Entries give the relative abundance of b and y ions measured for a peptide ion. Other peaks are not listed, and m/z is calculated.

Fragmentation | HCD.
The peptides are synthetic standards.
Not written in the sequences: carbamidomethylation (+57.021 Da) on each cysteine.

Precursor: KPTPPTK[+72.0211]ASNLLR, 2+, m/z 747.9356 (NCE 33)
175.119	15	y1
226.155	29	b2
327.203	9	b3
536.311	14	y9^2
584.838	100	y10^2
602.362	2	y5
635.362	5	y11^2
673.399	6	y6
683.888	3	y12^2
873.515	4	y7
974.563	6	y8
1071.616	24	y9
1168.668	67	y10
1269.716	23	y11
1366.769	16	y12

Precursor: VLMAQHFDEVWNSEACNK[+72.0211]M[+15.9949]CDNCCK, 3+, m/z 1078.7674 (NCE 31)
147.113	27	y1
213.160	21	b2
415.237	9	b4
428.641	9	y6^2
536.250	7	b9^2
581.217	28	y4
585.784	33	b10^2
678.824	19	b11^2
680.355	30	b6
696.244	5	y5
735.845	20	b12^2
779.361	19	b13^2
827.423	22	b7
843.883	7	b14^2
879.401	53	b15^2
942.450	6	b8
1071.493	54	b9
1170.561	100	b10
1470.683	39	b12
1557.715	2	b13
1686.758	6	b14
1757.795	4	b15

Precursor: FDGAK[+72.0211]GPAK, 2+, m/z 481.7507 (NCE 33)
147.113	22	y1
218.150	8	y2
263.103	24	b2
286.674	2	y5^2
315.203	29	y3
320.124	11	b3
372.224	62	y4
391.161	1	b4
572.340	42	y5
643.377	13	y6
700.399	100	y7
815.426	65	y8

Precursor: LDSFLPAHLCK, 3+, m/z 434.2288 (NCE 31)
147.113	40	y1
229.118	25	b2
279.147	11	y4^2
307.143	6	y2
316.150	5	b3
363.192	37	y6^2
419.734	8	y7^2
420.228	14	y3
463.219	13	b4
536.784	7	y9^2
557.286	13	y4
594.298	2	y10^2
628.324	9	y5
725.376	100	y6
838.460	12	y7
881.452	1	b8
985.529	2	y8
994.536	1	b9